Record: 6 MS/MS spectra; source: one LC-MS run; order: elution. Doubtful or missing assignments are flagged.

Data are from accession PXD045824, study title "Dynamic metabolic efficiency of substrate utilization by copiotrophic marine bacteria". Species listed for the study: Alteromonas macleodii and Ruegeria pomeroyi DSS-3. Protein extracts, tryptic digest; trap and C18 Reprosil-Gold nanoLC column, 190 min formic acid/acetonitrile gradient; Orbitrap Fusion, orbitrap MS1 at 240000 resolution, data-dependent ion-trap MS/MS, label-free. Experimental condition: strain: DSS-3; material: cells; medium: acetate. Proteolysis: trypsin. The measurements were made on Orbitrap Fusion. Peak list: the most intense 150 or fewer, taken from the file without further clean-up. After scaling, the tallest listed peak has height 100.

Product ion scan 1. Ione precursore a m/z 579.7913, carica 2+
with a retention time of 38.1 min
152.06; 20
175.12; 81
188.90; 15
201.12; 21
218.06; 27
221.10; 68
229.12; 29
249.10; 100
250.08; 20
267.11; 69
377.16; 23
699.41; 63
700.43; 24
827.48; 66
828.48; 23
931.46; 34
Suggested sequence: EHIASAMLMR - uncertain
Neutral mass: 1157.568 Da
What each peak is:
* 175.12 = y1
* 267.11 = b2
* 249.10 = b2-H2O

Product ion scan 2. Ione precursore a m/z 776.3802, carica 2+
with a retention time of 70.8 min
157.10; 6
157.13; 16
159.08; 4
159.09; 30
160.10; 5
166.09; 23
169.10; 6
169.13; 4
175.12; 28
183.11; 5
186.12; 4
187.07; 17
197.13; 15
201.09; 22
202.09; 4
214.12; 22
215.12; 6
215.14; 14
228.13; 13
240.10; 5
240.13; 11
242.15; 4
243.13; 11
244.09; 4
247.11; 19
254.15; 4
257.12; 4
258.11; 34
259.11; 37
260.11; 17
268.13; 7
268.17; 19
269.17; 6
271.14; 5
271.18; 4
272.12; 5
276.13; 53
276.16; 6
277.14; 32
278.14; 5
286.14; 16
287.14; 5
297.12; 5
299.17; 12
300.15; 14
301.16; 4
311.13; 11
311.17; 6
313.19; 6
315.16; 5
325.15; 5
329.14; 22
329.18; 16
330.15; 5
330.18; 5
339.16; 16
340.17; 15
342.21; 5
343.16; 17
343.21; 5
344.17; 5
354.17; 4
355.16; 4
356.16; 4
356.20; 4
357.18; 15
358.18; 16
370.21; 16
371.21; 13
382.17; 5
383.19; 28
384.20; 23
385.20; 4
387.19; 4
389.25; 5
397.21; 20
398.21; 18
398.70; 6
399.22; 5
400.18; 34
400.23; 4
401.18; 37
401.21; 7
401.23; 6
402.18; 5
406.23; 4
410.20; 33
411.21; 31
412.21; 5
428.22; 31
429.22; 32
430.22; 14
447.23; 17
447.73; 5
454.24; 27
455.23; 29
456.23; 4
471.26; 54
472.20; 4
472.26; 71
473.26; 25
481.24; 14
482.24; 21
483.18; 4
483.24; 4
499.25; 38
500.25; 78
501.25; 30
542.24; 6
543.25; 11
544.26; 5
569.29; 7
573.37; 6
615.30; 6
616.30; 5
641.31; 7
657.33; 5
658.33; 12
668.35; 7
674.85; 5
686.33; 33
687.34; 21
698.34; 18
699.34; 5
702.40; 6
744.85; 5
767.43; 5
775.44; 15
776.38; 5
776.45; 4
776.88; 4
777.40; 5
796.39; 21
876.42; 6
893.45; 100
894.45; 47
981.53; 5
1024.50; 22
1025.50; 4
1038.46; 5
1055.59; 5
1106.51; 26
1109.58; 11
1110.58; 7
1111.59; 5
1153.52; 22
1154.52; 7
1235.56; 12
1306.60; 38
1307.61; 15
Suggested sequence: LEGVEMPPPTNPDR - probable
Mods: none
Formula: C66H106N18O23S
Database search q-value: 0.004
Neutral mass: 1550.746 Da
Order taken from the database: L1-E2, E5-M6, P8-D13
What each peak is:
* 175.12 = y1
* 796.39 = y7
* 398.70 = y7 2+
* 893.45 = y8
* 447.23 = y8 2+
* 1153.52 = y10
* 243.13 = b2
* 300.15 = b3
* 876.42 = y8-NH3
* 1235.56 = y11-NH3
* 215.14 = a2
* 776.38 = p 2+
* 301.16 = b3 M+1
* 447.73 = y8 2+ M+1
* 776.88 = p 2+ M+1
* 894.45 = y8 M+1
* 1154.52 = y10 M+1

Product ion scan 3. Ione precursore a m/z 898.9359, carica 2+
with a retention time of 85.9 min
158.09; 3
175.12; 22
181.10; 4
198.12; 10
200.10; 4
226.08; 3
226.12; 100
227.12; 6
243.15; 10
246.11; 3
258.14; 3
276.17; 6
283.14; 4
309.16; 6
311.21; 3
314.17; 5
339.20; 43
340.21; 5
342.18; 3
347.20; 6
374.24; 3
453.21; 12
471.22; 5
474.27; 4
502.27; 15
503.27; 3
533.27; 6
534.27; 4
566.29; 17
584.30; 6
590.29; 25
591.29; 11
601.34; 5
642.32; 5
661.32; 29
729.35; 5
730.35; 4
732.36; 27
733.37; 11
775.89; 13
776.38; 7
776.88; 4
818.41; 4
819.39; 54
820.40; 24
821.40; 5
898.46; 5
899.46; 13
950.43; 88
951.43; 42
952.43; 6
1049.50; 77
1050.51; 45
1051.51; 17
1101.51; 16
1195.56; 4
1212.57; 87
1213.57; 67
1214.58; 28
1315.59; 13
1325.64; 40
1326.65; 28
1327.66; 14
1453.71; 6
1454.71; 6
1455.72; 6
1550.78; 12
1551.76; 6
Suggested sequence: none found
Neutral mass: 1795.857 Da
Some peaks fit a peptide that may have been co-isolated: SGTPQLYVMSAAGGEATR (2+), giving y1 175.12, b3 246.11, y2 276.17, y3 347.20, y5 533.27, b6 584.30, y6 590.29, y8 732.36, y9 819.39, y10 950.43, y11 1049.50, y12 1212.57, y14 1453.71

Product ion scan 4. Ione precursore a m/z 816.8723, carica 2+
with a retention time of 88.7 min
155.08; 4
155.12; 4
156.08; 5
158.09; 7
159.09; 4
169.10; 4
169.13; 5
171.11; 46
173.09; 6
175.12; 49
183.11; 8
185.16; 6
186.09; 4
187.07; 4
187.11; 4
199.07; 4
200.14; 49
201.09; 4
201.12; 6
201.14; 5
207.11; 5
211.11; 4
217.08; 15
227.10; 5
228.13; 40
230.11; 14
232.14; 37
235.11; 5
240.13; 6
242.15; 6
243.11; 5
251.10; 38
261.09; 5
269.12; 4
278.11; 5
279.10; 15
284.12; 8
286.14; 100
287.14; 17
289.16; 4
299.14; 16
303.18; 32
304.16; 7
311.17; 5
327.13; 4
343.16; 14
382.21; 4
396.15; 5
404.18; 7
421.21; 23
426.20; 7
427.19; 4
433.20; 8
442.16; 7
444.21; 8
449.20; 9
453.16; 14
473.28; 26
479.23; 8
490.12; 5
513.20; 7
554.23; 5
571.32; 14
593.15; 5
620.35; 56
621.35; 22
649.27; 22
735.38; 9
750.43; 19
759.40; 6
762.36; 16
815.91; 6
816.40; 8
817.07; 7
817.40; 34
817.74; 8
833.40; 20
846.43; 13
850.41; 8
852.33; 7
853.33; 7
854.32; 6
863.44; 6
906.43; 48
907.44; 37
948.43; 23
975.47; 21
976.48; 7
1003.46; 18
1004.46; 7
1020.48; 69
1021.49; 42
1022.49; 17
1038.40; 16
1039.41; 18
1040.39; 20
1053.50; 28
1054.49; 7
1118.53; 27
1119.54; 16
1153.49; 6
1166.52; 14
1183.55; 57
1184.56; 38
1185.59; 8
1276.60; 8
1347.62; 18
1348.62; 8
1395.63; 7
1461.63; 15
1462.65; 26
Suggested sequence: unassigned
Neutral mass: 1631.730 Da

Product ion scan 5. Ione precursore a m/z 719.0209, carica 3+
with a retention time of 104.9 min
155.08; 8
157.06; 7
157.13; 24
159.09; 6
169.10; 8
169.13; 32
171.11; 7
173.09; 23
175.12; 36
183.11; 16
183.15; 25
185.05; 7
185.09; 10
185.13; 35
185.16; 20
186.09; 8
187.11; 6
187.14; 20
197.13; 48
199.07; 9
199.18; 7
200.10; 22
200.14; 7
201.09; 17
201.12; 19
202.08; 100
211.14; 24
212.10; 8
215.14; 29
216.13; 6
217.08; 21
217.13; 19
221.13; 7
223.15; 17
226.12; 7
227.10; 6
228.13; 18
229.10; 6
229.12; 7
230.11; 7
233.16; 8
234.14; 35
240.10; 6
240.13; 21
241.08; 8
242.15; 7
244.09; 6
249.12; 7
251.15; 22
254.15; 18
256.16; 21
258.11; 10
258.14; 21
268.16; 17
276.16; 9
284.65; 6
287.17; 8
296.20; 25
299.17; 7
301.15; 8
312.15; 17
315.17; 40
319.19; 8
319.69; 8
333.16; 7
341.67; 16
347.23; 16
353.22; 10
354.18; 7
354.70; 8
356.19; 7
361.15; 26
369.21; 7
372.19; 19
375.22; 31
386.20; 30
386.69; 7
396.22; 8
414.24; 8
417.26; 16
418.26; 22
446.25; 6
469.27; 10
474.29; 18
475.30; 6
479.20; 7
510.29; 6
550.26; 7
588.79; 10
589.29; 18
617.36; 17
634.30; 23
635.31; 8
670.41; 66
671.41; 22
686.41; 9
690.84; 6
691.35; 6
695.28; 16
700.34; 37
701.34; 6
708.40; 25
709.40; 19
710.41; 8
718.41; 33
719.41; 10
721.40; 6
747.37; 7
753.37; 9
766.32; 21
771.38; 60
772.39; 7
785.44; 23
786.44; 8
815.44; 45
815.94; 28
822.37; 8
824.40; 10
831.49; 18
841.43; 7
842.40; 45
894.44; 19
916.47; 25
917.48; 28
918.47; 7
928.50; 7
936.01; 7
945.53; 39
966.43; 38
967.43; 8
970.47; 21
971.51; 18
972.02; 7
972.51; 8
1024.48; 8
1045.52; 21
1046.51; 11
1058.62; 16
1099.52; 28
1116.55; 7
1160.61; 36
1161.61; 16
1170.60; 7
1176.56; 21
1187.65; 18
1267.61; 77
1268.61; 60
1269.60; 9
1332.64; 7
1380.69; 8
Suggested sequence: no confident match
Neutral mass: 2154.041 Da

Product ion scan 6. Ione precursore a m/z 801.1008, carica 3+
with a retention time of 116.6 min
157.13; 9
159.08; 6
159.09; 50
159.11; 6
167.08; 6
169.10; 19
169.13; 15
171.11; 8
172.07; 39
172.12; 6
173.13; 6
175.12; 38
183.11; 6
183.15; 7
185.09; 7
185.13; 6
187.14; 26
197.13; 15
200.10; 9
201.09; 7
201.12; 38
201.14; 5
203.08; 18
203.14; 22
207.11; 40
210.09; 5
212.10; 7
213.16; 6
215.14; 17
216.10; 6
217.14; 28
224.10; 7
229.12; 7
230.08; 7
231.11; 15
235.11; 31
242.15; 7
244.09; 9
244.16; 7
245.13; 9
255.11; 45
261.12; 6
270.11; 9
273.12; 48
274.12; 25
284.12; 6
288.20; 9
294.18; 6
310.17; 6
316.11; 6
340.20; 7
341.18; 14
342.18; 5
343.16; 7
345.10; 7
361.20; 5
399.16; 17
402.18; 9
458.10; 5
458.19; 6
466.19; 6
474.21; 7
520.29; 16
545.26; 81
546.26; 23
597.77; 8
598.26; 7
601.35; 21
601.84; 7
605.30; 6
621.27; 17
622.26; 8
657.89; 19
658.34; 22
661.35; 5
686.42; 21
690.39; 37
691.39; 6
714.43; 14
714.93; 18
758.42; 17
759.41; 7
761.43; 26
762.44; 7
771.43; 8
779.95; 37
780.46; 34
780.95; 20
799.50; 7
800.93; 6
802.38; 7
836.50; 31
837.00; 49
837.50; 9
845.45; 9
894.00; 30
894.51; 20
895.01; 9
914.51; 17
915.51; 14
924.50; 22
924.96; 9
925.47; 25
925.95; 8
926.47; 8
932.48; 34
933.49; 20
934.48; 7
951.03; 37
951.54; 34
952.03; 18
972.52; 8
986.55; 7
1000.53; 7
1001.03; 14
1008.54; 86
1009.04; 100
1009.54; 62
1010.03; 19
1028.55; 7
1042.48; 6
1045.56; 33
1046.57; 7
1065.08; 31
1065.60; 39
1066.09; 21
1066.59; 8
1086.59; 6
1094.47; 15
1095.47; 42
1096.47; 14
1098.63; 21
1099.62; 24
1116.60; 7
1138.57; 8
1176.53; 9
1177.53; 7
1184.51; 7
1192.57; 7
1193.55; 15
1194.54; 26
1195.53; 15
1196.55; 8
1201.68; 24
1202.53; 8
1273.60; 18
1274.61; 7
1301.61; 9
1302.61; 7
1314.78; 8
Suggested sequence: unidentified
Neutral mass: 2400.281 Da